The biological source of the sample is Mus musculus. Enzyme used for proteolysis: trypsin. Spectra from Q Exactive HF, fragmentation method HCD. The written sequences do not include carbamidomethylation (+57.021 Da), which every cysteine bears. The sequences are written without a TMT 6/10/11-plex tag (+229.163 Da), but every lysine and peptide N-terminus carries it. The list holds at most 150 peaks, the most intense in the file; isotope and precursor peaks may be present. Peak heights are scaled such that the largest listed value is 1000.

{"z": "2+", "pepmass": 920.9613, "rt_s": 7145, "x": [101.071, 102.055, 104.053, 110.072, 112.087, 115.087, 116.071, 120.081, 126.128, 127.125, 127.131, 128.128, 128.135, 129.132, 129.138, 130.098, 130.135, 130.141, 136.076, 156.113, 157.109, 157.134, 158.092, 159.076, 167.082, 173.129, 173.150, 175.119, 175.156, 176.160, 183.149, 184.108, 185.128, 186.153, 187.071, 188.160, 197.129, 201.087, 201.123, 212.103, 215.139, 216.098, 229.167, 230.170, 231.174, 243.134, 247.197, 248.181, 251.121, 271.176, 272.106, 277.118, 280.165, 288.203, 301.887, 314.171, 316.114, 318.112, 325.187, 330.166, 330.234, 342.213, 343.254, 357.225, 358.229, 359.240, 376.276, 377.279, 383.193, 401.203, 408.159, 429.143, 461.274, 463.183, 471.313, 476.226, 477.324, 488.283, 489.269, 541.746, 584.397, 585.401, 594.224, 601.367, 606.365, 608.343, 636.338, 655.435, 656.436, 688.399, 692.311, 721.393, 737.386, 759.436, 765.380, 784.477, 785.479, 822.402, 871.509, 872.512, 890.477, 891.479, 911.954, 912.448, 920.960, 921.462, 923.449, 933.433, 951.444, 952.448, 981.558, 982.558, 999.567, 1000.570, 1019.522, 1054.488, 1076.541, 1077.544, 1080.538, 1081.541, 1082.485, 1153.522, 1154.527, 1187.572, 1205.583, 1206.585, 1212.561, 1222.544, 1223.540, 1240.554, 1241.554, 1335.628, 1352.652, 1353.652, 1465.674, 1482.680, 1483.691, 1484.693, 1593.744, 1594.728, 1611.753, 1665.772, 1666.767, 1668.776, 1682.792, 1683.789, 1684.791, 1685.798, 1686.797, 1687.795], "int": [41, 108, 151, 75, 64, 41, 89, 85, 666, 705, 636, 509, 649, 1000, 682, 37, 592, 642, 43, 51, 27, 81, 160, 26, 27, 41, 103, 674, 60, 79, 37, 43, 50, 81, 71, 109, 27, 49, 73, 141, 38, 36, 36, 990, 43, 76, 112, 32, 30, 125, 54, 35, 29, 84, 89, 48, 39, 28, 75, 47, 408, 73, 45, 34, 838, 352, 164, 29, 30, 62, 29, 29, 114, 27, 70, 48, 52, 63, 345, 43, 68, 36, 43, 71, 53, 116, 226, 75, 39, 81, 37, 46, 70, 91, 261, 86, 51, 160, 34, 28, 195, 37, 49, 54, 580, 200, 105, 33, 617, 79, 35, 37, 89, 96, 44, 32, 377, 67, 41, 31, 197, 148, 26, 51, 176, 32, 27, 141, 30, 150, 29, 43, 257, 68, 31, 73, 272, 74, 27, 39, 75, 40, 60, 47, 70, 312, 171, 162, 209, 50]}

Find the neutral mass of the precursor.
1839.908 Da, found by subtracting 1.00728 from the m/z and multiplying the difference by 2.

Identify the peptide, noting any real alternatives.
QMFEGEMASLEALR - confident, 99%

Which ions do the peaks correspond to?
  175.119 y1+
  288.203 y2+
  359.240 y3+
  488.283 y4+
  601.367 y5+
  688.399 y6+
  759.436 y7+
  890.477 y8+
  1019.522 y9+
  1076.541 y10+
  1205.583 y11+
  1352.652 y12+
  1483.691 y13+
  358.229 b1+
  489.269 b2+
  636.338 b3+
  765.380 b4+
  822.402 b5+
  951.444 b6+
  1082.485 b7+
  1153.522 b8+
  1240.554 b9+
  1482.680 b11+
  157.109 y1-H2O+
  158.092 y1-NH3+
  271.176 y2-NH3+
  342.213 y3-NH3+
  1187.572 y11-H2O+
  933.433 b6-H2O+
  1222.544 b9-H2O+
  1335.628 b10-H2O+
  330.234 a1+
  461.274 a2+
  608.343 a3+
  737.386 a4+
  923.449 a6+
  1054.488 a7+
  1212.561 a9+
  911.954 precursor-H2O++
  920.960 precursor++
  157.134 internal-AL-CO
  159.076 internal-AS
  173.129 internal-SL-CO
  185.128 internal-AL
  187.071 internal-EG
  201.087 internal-EA
  201.123 internal-SL
  215.139 internal-LE-CO
  243.134 internal-LE
  277.118 internal-FE
  314.171 internal-LEA
  316.114 internal-EGE
  318.112 internal-GEM
  330.166 internal-SLE
  401.203 internal-ASLE
  408.159 internal-MFE
  463.183 internal-FEGE
  101.071 immonium Q
  102.055 immonium E
  104.053 immonium M
  112.087 immonium R-NH3
  120.081 immonium F
  230.170 cleaved tag
  126.128 reporter
  127.125 reporter
  127.131 reporter
  128.128 reporter
  128.135 reporter
  129.132 reporter
  129.138 reporter
  130.135 reporter
  130.141 reporter
  231.174 cleaved tag M+1
  891.479 y8+ M+1
  912.448 precursor-H2O++ M+1
  921.462 precursor++ M+1
  952.448 b6+ M+1
  1077.544 y10+ M+1
  1154.527 b8+ M+1
  1206.585 y11+ M+1
  1223.540 b9-H2O+ M+1
  1241.554 b9+ M+1
  1353.652 y12+ M+1
  1484.693 y13+ M+1

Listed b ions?
b1, b2, b3, b4, b5, b6, b7, b8, b9 and b11.

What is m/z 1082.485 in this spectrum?
mz=1082.485; ion=b7+; description=the first 7 residues (QMFEGEM), charge 1+

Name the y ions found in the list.
y1, y2, y3, y4, y5, y6, y7, y8, y9, y10, y11, y12 and y13.

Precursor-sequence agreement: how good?
Since the calculated m/z is 920.9604, the error works out to +1.0 ppm.